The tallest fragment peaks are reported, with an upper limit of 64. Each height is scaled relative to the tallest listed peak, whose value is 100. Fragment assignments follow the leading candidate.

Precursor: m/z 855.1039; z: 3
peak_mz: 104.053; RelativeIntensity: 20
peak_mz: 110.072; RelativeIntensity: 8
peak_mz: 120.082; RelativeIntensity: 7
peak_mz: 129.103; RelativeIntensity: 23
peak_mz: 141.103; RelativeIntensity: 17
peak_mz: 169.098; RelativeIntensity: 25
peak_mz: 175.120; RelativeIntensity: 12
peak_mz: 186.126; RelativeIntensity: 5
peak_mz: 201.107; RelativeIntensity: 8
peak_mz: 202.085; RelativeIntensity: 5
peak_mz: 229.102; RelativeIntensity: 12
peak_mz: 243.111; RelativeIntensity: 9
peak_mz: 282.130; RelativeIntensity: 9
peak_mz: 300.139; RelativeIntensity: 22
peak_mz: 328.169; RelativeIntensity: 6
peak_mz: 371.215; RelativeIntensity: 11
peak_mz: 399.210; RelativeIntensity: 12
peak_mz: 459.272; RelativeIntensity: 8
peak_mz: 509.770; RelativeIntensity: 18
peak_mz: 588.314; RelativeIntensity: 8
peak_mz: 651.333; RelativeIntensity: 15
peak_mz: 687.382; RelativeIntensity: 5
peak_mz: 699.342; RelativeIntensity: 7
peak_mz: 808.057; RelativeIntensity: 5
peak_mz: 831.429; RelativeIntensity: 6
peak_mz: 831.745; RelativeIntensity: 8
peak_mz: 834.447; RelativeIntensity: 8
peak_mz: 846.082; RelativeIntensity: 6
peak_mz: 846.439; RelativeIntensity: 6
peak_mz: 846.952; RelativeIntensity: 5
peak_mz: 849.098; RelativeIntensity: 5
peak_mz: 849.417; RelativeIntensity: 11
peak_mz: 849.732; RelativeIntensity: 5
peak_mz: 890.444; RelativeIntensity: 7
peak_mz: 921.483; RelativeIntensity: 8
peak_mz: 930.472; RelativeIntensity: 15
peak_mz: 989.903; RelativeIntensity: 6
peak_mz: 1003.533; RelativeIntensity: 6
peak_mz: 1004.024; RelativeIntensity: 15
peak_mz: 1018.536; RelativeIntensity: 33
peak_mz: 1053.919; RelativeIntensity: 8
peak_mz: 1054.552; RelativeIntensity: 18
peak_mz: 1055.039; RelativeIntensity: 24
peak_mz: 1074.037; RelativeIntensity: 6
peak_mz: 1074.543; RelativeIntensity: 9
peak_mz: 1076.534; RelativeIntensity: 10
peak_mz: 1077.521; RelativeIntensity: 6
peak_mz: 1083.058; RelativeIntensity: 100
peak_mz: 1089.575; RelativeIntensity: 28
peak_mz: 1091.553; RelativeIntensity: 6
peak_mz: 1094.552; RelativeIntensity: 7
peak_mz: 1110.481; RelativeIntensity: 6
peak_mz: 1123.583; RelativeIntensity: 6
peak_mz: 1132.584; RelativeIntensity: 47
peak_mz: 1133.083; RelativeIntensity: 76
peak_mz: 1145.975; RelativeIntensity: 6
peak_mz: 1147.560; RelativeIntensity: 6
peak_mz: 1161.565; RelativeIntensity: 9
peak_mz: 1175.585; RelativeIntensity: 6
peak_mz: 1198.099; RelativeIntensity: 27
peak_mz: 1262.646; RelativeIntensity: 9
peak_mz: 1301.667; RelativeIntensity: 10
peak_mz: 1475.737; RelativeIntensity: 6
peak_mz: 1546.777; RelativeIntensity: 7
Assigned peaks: 104.053 -> M immonium, 120.082 -> F immonium, 141.103 -> a(2), 169.098 -> b(2), 175.120 -> y(1), 201.107 -> internal-PM-CO, 229.102 -> internal-PM, 282.130 -> b(3)-H2O, 300.139 -> b(3), 328.169 -> internal-PMV, 371.215 -> a(4), 399.210 -> b(4), 459.272 -> y(4), 509.770 -> y(9)++, 588.314 -> y(5), 651.333 -> y(12)++, 687.382 -> y(6), 831.429 -> y(23)+++, 834.447 -> y(7), 849.098 -> parent-H2O+++, 849.417 -> parent-NH3+++, 921.483 -> y(8), 930.472 -> y(17)++, 1004.024 -> y(18)++, 1018.536 -> y(9), 1054.552 -> y(19)++, 1074.037 -> y(20)-H2O++, 1074.543 -> y(20)-NH3++, 1076.534 -> b(10)-H2O, 1077.521 -> b(10)-NH3, 1083.058 -> y(20)++, 1089.575 -> y(10), 1094.552 -> b(10), 1123.583 -> y(21)-H2O++, 1132.584 -> y(21)++, 1133.083 -> y(21)++ isotope, 1198.099 -> y(22)++, 1262.646 -> b(12), 1301.667 -> y(12)
Putative IDs:
- APMVGTFYRAPAPDAPSFVEVGQR | near certain, 99%
PTMs: none; Chemical formula: C116H175N31O33S; Theoretical neutral mass: 2562.2689 Da; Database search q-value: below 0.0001; Observed mass: 2562.290 Da

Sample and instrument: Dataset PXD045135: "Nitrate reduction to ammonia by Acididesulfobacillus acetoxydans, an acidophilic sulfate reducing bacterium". The sample derives from Acididesulfobacillus acetoxydans. Sample details: strain: DSM 29876; material: cells; medium: anoxic basal medium with glycerol and yeast extract; time: mid-exponential phase; treatment: nitrate as electron acceptor (20 mM nitrate). Enzyme used for proteolysis: trypsin. For these measurements the instrument was Orbitrap Exploris 480 and fragmentation was done by HCD.